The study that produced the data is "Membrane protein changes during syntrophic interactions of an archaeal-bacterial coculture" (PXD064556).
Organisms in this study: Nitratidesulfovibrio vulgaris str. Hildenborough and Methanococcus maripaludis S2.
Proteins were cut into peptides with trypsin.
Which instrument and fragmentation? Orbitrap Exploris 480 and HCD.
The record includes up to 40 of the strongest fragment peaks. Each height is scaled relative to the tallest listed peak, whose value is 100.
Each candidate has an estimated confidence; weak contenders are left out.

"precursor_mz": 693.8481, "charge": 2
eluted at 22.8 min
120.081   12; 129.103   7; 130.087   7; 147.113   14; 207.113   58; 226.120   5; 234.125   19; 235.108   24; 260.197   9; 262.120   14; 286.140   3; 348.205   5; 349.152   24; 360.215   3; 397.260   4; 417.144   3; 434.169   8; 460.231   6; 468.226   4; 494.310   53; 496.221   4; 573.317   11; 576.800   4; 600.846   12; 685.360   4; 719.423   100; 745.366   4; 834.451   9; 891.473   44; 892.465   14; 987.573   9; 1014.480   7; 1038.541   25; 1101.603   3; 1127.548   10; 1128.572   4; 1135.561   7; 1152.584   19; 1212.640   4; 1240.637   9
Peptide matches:
1. SFNFGDPQPHIK 0.99
Mods: none; Chemical formula: C64H91N17O18; Precursor mass error: +6.4 ppm; Share of listed intensity explained: 85%; Backbone bonds with an ion: 9 of 11; From protein: Reductase, iron-sulfur binding subunit, putative (DVU_1287, Q72CJ6); Precursor neutral mass: 1385.682 Da; Residues whose order the peaks leave open: S1-F2, P7-Q8
Marked peaks:
120.081   12 F immonium; 129.103   7 y1-H2O; 130.087   7 y1-NH3; 147.113   14 y1; 207.113   58 a2; 226.120   5 PQ internal; 234.125   19 FN-CO internal; 235.108   24 b2; 260.197   9 y2; 262.120   14 FN internal; 286.140   3 unassigned; 348.205   5 PHI internal; 349.152   24 b3; 360.215   3 y6 2+; 397.260   4 y3; 417.144   3 unassigned; 434.169   8 NFGD internal; 460.231   6 PQPH internal; 468.226   4 a4; 494.310   53 y4; 496.221   4 b4; 573.317   11 PQPHI internal; 576.800   4 y10 2+; 600.846   12 unassigned; 685.360   4 unassigned; 719.423   100 y6; 745.366   4 unassigned; 834.451   9 y7; 891.473   44 y8; 892.465   14 unassigned; 987.573   9 unassigned; 1014.480   7 unassigned; 1038.541   25 y9; 1101.603   3 unassigned; 1127.548   10 unassigned; 1128.572   4 unassigned; 1135.561   7 y10-NH3; 1152.584   19 y10; 1212.640   4 unassigned; 1240.637   9 unassigned